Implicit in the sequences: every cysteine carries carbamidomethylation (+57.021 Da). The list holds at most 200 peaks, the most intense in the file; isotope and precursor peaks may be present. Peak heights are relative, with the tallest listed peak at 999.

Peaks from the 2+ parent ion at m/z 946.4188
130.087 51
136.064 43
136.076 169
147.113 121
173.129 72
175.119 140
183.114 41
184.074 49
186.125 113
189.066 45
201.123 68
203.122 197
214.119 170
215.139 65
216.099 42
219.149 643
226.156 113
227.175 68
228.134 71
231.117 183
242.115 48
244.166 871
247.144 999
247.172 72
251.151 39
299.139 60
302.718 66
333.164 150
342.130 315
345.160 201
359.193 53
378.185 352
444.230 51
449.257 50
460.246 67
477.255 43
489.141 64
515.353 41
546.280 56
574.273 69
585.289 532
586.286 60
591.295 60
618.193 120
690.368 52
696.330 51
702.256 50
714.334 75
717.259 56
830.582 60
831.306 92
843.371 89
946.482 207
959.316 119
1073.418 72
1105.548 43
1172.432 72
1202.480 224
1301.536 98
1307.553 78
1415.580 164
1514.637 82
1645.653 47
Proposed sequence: FVMVNVEDDEEPEDPK
Confidence in the match: 0.99
Calculated mass: 1890.8193 Da | Share of listed intensity explained: 72% | Bonds covered: 12 of 15 | Protein: Thioredoxin domain-containing protein (txdc-12.2, Q9N5S7) | Residues: 88-103 | Species: Caenorhabditis elegans | Neutral mass: 1890.823 Da | Residues the ladder does not order: F1-V2, P12-E13
Marked peaks: 147.113 y(1) | 244.166 y(2) | 359.193 y(3) | 585.289 y(5) | 714.334 y(6) | 843.371 y(7) | 1073.418 y(9) | 1202.480 y(10) | 1301.536 y(11) | 1415.580 y(12) | 1514.637 y(13) | 247.144 b(2) | 378.185 b(3) | 477.255 b(4) | 591.295 b(5) | 690.368 b(6) | 1307.553 b(11) | 130.087 y(1)-NH3 | 226.156 y(2)-H2O | 696.330 y(6)-H2O | 574.273 b(5)-NH3 | 219.149 a(2) | 449.257 a(4) | 186.125 internal VN-CO | 203.122 internal VM-CO | 214.119 internal VN | 231.117 internal VM | 342.130 internal PED | 345.160 internal MVN | 444.230 internal VMVN

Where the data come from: The study's record names Caenorhabditis elegans and Homo sapiens. The protease here was trypsin. Spectra were acquired by HCD fragmentation; the instrument was Q Exactive HF.